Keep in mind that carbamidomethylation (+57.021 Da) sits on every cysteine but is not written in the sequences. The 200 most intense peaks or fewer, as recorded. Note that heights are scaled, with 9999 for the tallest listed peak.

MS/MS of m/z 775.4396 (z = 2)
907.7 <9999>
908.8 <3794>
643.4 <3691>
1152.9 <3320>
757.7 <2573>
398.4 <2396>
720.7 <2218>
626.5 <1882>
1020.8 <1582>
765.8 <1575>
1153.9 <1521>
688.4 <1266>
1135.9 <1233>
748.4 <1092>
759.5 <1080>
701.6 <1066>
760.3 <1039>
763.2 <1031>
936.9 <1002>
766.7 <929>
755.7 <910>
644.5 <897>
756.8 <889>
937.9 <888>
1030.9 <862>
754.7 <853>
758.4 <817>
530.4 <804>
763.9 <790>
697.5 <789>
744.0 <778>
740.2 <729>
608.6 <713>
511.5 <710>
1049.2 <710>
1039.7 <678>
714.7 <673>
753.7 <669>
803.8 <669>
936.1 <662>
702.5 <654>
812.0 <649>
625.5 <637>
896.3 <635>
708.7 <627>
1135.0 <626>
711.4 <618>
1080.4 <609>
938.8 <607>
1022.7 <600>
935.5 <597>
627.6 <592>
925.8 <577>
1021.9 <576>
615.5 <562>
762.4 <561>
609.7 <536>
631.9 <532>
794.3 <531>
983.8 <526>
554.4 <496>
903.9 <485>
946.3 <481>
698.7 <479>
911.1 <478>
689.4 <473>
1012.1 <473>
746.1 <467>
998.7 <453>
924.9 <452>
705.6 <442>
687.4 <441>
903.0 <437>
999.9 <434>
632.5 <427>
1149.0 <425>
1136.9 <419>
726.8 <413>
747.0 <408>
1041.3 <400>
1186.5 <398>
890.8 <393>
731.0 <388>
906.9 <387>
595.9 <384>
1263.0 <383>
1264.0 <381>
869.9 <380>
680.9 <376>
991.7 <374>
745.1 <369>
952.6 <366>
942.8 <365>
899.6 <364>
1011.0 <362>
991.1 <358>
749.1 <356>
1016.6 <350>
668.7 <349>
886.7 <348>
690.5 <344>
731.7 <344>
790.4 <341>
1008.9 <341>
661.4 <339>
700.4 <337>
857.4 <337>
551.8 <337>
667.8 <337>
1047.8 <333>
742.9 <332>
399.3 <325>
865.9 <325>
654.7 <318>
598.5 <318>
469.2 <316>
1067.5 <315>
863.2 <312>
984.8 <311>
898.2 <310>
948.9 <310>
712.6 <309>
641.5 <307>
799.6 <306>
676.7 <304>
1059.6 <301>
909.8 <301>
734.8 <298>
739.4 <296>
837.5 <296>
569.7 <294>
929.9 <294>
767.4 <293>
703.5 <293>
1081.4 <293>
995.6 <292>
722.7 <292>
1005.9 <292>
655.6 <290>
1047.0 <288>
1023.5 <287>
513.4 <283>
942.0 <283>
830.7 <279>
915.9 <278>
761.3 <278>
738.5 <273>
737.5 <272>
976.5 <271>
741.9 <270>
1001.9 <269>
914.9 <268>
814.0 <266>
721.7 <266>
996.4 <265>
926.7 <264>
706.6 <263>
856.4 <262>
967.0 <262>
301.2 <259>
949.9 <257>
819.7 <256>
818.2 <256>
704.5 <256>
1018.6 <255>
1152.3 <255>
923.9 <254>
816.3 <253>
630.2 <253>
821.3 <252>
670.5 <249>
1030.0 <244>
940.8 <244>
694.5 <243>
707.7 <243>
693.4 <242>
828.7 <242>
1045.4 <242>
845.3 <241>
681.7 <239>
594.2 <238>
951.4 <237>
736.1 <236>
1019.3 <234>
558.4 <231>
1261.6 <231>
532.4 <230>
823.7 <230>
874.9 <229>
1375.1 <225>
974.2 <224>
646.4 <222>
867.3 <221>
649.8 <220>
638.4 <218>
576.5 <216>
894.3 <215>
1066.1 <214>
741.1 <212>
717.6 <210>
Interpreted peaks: 398.4 is y4 | 907.7 is y9 | 1020.8 is y10 | 530.4 is b4 | 643.4 is b5 | 1039.7 is b9 | 1152.9 is b10 | 625.5 is b5-H2O | 626.5 is b5-NH3 | 1022.7 is b9-NH3 | 615.5 is a5 | 399.3 is y4 M+1 | 627.6 is b5-NH3 M+1 | 644.5 is b5 M+1 | 908.8 is y9 M+1 | 1021.9 is y10 M+1 | 1023.5 is b9-NH3 M+1 | 1153.9 is b10 M+1
Rank 1: WTNQIPISVLPPGK
Match probability: 99%
Mods: none
Formula: C73H116N18O19
Mass error: -1.1 ppm
Explained intensity: 30%
Cleavages seen: 4 of 13
Species: Selaginella moellendorffii
Order taken from the database: W1-Q4, P6-V9, P11-K14

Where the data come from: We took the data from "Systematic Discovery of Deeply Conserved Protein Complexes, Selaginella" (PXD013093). The sample was sourced from Selaginella moellendorffii. Enzyme used for proteolysis: trypsin. Source instrument: Orbitrap Fusion Lumos. MS2 resolution: low (0.5 m/z tolerance).